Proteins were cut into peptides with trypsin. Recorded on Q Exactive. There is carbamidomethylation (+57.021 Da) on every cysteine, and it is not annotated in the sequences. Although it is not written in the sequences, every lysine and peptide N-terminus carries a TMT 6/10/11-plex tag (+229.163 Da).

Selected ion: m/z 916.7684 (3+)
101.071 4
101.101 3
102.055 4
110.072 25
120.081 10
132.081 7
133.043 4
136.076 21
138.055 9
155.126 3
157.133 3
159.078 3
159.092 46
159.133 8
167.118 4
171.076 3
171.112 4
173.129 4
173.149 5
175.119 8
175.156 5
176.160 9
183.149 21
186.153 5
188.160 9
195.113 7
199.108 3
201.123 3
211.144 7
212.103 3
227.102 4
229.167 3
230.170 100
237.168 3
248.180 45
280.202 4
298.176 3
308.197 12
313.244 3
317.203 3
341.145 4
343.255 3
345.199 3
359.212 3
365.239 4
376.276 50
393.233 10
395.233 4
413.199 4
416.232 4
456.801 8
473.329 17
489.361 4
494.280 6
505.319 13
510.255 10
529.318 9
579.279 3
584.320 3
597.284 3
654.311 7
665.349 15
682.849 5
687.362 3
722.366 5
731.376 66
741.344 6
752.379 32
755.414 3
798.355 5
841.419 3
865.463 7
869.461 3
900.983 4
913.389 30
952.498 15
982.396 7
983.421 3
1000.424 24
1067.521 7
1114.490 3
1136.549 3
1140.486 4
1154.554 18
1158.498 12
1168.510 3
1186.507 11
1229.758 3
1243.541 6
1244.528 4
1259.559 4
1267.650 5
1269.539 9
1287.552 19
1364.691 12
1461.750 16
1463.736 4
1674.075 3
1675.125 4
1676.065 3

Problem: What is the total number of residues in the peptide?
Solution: 20 residues long.

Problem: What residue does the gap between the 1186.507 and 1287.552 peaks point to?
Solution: A residue mass of 101.048, that of threonine (T), matches the observed gap of 101.045.

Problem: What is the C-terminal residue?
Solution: Lysine, symbol K.

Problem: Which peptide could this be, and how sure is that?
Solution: YTCSGDSWTPPISDSLSCEK
Est. probability: 0.99

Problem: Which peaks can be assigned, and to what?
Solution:
- imm. E, 102.055
- imm. C(cam), 133.043
- imm. Y, 136.076
- imm. W, 159.092
- PP-CO internal, 167.118
- TP-CO internal, 171.112
- IS-CO internal, 173.129
- PI-CO internal, 183.149
- PP internal, 195.113
- TP internal, 199.108
- IS internal, 201.123
- PI internal, 211.144
- whole tag, 230.170
- PIS internal, 298.176
- PPI internal, 308.197
- a1, 365.239
- y1, 376.276
- b1, 393.233
- b2, 494.280
- y2, 505.319
- PPISD internal, 510.255
- PPISDS internal, 597.284
- b3, 654.311
- y3, 665.349
- y10 2+, 682.849
- y11-H2O 2+, 722.366
- y11 2+, 731.376
- b4, 741.344
- y4, 752.379
- y5, 865.463
- b6, 913.389
- y6, 952.498
- b7, 1000.424
- y7, 1067.521
- y8-H2O, 1136.549
- y8, 1154.554
- b8, 1186.507
- a9, 1259.559
- y9, 1267.650
- b9-H2O, 1269.539
- b9, 1287.552
- y10, 1364.691
- y11, 1461.750

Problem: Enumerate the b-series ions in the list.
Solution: b1, b2, b3, b4, b6, b7, b8 and b9.

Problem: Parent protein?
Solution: Complement component C6 (C6, Q29RU4), residues 744 to 763.

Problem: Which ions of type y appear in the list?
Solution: y1, y2, y3, y4, y5, y6, y7, y8, y9, y10 and y11.

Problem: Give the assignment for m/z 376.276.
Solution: The annotation at m/z 376.276 is y1, which stands for the last residue (K), charge 1+.